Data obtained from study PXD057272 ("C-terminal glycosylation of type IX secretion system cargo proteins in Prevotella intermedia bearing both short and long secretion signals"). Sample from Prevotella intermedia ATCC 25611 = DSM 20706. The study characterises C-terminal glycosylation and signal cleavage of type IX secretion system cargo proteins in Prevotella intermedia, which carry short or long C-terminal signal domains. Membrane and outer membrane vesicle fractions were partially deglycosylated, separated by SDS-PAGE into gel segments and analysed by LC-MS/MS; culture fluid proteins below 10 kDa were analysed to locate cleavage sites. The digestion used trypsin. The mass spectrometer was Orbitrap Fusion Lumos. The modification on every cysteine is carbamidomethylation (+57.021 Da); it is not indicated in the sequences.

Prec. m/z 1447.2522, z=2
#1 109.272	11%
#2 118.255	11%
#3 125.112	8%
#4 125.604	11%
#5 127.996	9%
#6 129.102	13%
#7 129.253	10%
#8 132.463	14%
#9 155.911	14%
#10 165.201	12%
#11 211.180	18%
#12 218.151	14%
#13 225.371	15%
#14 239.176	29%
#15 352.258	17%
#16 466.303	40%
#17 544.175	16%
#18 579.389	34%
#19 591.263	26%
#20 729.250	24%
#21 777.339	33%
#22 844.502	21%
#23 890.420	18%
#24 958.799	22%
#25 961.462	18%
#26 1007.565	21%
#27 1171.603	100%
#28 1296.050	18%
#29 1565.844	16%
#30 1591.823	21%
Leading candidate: [Delta:H(2)C(2)]-VIINIQHYGNTSAATIPLALWDEEAK
Probability correct: 0.40
Observed mass: 2892.490 Da
Peak annotations: 129.102 is y1-H2O, 211.180 is a2, 218.151 is y2, 239.176 is b2, 352.258 is b3, 466.303 is b4, 579.389 is b5, 591.263 is y5, 777.339 is y6, 844.502 is b7, 890.420 is y7, 961.462 is y8, 1007.565 is b8, 1171.603 is y10, 1591.823 is b15-H2O